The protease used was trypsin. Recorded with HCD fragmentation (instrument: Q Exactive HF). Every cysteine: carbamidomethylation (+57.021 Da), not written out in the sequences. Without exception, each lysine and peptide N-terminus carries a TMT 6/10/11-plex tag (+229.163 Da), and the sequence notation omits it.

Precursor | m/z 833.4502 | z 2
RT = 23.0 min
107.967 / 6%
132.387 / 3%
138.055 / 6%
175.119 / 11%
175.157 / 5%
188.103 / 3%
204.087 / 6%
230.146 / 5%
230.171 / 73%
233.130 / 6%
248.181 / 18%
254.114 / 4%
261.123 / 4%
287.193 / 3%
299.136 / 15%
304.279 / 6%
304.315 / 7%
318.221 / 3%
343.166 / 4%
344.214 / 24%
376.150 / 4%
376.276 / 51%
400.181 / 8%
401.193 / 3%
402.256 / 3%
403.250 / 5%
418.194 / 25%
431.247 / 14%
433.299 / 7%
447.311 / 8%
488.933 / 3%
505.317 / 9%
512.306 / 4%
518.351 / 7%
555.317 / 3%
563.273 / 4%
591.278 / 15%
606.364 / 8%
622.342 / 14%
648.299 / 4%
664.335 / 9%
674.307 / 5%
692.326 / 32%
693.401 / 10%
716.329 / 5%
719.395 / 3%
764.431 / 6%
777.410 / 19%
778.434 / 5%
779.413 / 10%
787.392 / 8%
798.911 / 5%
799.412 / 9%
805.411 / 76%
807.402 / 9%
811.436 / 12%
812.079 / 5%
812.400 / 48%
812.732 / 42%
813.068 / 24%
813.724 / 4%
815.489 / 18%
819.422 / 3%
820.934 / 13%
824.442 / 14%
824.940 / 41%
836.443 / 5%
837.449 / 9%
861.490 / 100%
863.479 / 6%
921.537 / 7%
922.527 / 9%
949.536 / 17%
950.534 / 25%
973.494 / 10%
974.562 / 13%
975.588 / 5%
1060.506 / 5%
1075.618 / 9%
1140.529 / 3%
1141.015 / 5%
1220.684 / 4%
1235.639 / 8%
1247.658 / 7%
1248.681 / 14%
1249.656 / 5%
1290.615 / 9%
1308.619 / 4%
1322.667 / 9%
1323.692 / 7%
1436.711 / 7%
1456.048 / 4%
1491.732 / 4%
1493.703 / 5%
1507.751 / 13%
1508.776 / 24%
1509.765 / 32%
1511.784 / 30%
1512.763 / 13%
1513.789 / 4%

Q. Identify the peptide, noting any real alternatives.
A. NSCTLPASTEK
Estimated confidence: very strong

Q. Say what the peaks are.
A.
| m/z | ion |
|---|---|
| 230.171 | intact tag |
| 344.214 | b(1) |
| 376.276 | y(1) |
| 403.250 | a(2) |
| 431.247 | b(2) |
| 505.317 | y(2) |
| 563.273 | a(3) |
| 591.278 | b(3) |
| 606.364 | y(3) |
| 674.307 | b(4)-18 |
| 692.326 | b(4) |
| 693.401 | y(4) |
| 764.431 | y(5) |
| 777.410 | a(5) |
| 787.392 | b(5)-18 |
| 805.411 | b(5) |
| 824.442 | p-18^2+ |
| 824.940 | p-17^2+ |
| 861.490 | y(6) |
| 973.494 | b(7) |
| 974.562 | y(7) |
| 1075.618 | y(8) |
| 1235.639 | y(9) |
| 1290.615 | b(10) |
| 1322.667 | y(10) |

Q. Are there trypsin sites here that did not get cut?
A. None.

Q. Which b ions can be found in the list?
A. b1, b2, b3, b4, b5, b7 and b10.

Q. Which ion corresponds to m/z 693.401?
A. The m/z 693.401 peak is y(4), meaning the last 4 residues (STEK), charge 1+.